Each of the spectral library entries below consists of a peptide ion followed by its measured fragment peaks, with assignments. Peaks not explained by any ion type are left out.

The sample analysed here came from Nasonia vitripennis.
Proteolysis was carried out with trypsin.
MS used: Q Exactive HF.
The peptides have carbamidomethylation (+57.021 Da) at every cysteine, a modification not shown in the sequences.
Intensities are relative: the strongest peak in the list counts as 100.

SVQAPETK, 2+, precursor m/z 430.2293
BEGIN PEAKS
productMz=60.0452; intensity=1; ann=a1
productMz=70.0657; intensity=5; ann=imm P
productMz=72.0815; intensity=9; ann=imm V
productMz=84.0447; intensity=4; ann=imm E-H2O
productMz=84.0814; intensity=7; ann=imm K-NH3
productMz=101.0712; intensity=13; ann=imm Q
productMz=129.1022; intensity=15; ann=y1-H2O
productMz=130.0861; intensity=4; ann=y1-NH3
productMz=147.1124; intensity=7; ann=y1
productMz=159.1126; intensity=100; ann=a2
productMz=187.1077; intensity=24; ann=b2
productMz=199.1095; intensity=1; ann=int. PE-CO
productMz=200.1024; intensity=7; ann=int. QA
productMz=227.1027; intensity=4; ann=int. PE
productMz=228.1335; intensity=1; ann=int. VQ
productMz=230.1488; intensity=2; ann=y2-H2O
productMz=237.6302; intensity=9; ann=y4++
productMz=248.1604; intensity=16; ann=y2
productMz=315.1666; intensity=4; ann=b3
productMz=328.1771; intensity=13; ann=y6-H2O++
productMz=456.2433; intensity=1; ann=y4-H2O
productMz=474.2558; intensity=28; ann=y4
productMz=545.2913; intensity=12; ann=y5
productMz=655.3385; intensity=4; ann=y6-H2O
productMz=656.3265; intensity=9; ann=y6-NH3
productMz=673.3480; intensity=8; ann=y6
END PEAKS
Estimated confidence: 0.99